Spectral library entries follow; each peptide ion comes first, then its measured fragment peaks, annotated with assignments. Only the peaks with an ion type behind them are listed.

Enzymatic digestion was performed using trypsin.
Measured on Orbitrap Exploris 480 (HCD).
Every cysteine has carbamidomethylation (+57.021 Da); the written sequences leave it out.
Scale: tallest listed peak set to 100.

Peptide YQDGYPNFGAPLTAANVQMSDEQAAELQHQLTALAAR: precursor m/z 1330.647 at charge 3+
136.076   42.9 [immonium Y]
175.119   14.0 [y1]
212.102   15.0 [internal PN]
246.156   7.4 [y2]
275.102   5.8 [b2-NH3]
292.129   30.6 [b2]
317.192   16.9 [y3]
336.119   22.1 [internal DGY]
359.172   14.5 [internal PNF]
407.156   11.9 [b3]
416.192   5.0 [internal PNFG]
430.277   8.7 [y4]
436.185   3.5 [a4]
447.151   13.6 [b4-NH3]
464.177   24.0 [b4]
487.230   27.8 [internal PNFGA]
490.787   4.6 [y9++]
501.315   8.2 [y5]
599.245   53.2 [a5]
602.363   11.3 [y6]
609.234   4.8 [b5-H2O]
610.219   4.2 [b5-NH3]
611.359   3.9 [y11++]
627.241   37.4 [b5]
711.401   3.8 [y13++]
715.448   16.1 [y7]
821.313   4.5 [b7-NH3]
838.335   7.8 [b7]
843.507   13.5 [y8]
957.409   6.1 [a8]
968.388   9.6 [b8-NH3]
976.505   6.2 [y18++]
980.571   20.3 [y9]
985.404   15.8 [b8]
1025.400   4.8 [b9-NH3]
1042.024   5.3 [y19++]
1096.439   20.6 [b10-NH3]
1106.044   6.6 [y20++]
1106.549   11.2 [y20++ 13C]
1108.612   9.9 [y10]
1113.466   25.6 [b10]
1155.594   3.8 [y21++]
1212.614   6.9 [y22++]
1221.712   9.5 [y11]
1248.118   9.2 [y23++]
1283.640   8.7 [y24++]
1325.638   5.2 [y25-NH3++]
1334.170   10.3 [y25++]
1334.663   19.2 [y25++ 13C]
1350.739   6.9 [y12]
1421.774   8.8 [y13]
1430.721   6.6 [y27-NH3++]
1439.236   67.2 [y27++]
1474.749   9.3 [y28++]
1492.826   7.9 [y14]
1503.253   20.3 [y29++]
1503.761   42.2 [y29++ 13C]
1576.776   9.0 [y30++]
1673.832   5.5 [y32-NH3++]
1682.330   38.2 [y32++]
1682.840   100.0 [y32++ 13C]
1749.927   7.4 [y16]
1951.993   5.4 [y18]
2083.033   3.7 [y19]
Reliability: very strong